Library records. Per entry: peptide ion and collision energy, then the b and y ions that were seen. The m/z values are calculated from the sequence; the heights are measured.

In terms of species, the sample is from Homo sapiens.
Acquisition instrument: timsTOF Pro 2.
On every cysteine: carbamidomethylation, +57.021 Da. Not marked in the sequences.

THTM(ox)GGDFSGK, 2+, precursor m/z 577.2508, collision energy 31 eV
	915.39: 15 <y9>
	863.34: 17 <b8>
	667.30: 35 <y7>
	438.23: 62 <y4>
	340.16: 17 <b3>
	291.17: 67 <y3>
	239.11: 100 <b2>

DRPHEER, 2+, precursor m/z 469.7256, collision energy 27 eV
	764.33: 9 <b6>
	667.32: 100 <y5>
	635.29: 67 <b5>
	570.26: 77 <y4>
	506.25: 48 <b4>
	433.20: 28 <y3>
	369.19: 24 <b3>
	304.16: 42 <y2>
	272.14: 67 <b2>

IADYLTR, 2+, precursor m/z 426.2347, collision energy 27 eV
	738.38: 60 <y6>
	667.34: 100 <y5>
	552.31: 30 <y4>
	389.25: 25 <y3>
	300.16: 16 <b3>
	276.17: 18 <y2>

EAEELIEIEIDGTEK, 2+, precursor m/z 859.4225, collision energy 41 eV
	1146.59: 63 <y10>
	1033.50: 90 <y9>
	904.46: 100 <y8>
	814.38: 39 <b7>
	791.38: 36 <y7>
	685.34: 95 <b6>
	662.34: 88 <y6>
	572.26: 64 <b5>
	549.25: 19 <y5>
	459.17: 53 <b4>
	434.22: 59 <y4>
	330.13: 68 <b3>

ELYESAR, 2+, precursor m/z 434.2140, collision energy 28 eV
	738.38: 6 <y6>
	625.29: 100 <y5>
	622.27: 21 <b5>
	462.23: 82 <y4>
	333.19: 53 <y3>
	243.13: 36 <b2>

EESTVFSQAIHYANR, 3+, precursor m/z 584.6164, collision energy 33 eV
	1206.60: 24 <y10>
	1059.53: 28 <y9>
	972.50: 13 <y8>
	844.44: 15 <y7>
	773.41: 35 <y6>
	747.38: 28 <y13++>
	703.86: 35 <y12++>
	660.32: 25 <y5>
	653.34: 44 <y11++>
	603.80: 100 <y10++>
	530.27: 38 <y9++>
	523.26: 48 <y4>
	486.75: 25 <y8++>
	422.72: 36 <y7++>
	387.21: 91 <y6++>
	360.20: 36 <y3>
	330.66: 46 <y5++>
	289.16: 28 <y2>
	259.09: 28 <b2>

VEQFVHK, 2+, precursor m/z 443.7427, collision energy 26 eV
	787.41: 90 <y6>
	740.37: 21 <b6>
	658.37: 100 <y5>
	603.31: 19 <b5>
	530.31: 45 <y4>
	504.25: 32 <b4>
	383.24: 37 <y3>
	357.18: 27 <b3>
	284.17: 43 <y2>
	229.12: 27 <b2>

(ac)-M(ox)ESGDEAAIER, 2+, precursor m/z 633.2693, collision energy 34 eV
	947.44: 15 <y9>
	860.41: 37 <y8>
	803.39: 37 <y7>
	778.26: 15 <b7>
	688.36: 100 <y6>
	559.32: 54 <y5>
	488.28: 31 <y4>
	417.25: 37 <y3>

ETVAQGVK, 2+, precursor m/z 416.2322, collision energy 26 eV
	702.41: 27 <y7>
	685.35: 5 <b7>
	601.37: 60 <y6>
	586.28: 17 <b6>
	502.30: 100 <y5>
	431.26: 39 <y4>
	330.17: 21 <b3>
	303.20: 36 <y3>
	246.18: 30 <y2>

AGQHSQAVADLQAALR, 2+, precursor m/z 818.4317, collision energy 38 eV
	1242.68: 26 <y12>
	1155.65: 47 <y11>
	1078.53: 12 <b11>
	1027.59: 53 <y10>
	965.44: 14 <b10>
	956.55: 50 <y9>
	857.48: 57 <y8>
	850.42: 27 <b9>
	779.38: 59 <b8>
	680.31: 27 <b7>
	671.42: 45 <y6>
	609.27: 100 <b6>
	558.34: 79 <y5>
	481.22: 59 <b5>
	430.28: 29 <y4>
	394.18: 12 <b4>
	359.24: 27 <y3>
	288.20: 45 <y2>

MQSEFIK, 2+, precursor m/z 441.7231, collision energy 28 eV
	751.40: 31 <y6>
	623.34: 100 <y5>
	623.25: 22 <b5>
	536.31: 5 <y4>
	476.18: 10 <b4>
	407.27: 35 <y3>
	347.14: 9 <b3>
	260.20: 30 <y2>